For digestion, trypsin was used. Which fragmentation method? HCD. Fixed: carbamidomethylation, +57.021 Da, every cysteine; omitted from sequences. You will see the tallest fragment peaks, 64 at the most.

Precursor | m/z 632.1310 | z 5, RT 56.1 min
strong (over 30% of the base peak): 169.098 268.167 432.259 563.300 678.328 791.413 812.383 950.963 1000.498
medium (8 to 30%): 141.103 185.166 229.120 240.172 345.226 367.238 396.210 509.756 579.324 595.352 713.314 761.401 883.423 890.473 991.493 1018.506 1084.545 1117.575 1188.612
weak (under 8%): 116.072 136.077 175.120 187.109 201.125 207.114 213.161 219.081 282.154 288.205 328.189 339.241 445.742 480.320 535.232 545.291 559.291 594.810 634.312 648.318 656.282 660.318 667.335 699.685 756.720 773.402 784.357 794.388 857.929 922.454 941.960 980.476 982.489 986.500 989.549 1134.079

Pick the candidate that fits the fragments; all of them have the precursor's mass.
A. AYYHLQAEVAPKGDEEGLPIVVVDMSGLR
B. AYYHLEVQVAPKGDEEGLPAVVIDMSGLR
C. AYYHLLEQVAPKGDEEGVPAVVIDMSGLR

C fits best. b and y ions with a match: 9 for A, 20 for B and 31 for C.

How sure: 0.99
Ions assigned: 136.077 imm Y; 141.103 int AP-CO; 169.098 int AP; 175.120 y1; 185.166 int VI-CO; 201.125 int ID-CO; 207.114 a2; 213.161 int VI; 219.081 int MS; 229.120 int ID; 268.167 int VAP; 282.154 y5++; 288.205 y2; 328.189 int VID; 345.226 y3; 367.238 int VPAV; 396.210 y7++; 432.259 y4; 445.742 y8++; 480.320 int PAVVI; 509.756 b8++; 535.232 b4; 545.291 y5-H2O; 559.291 b9++; 563.300 y5; 579.324 y11++; 594.810 b10++; 595.352 int PAVVID; 634.312 b17+++; 648.318 b5; 660.318 y6-H2O; 667.335 b18+++; 678.328 y6; 699.685 b19+++; 761.401 b6; 773.402 y7-H2O; 791.413 y7; 857.929 b15++; 890.473 y8; 922.454 b16++; 941.960 b17-H2O++; 950.963 b17++; 989.549 y9; 991.493 b18-H2O++; 1000.498 b18++; 1018.506 b8; 1084.545 b20++; 1117.575 b9; 1134.079 b21++; 1188.612 b10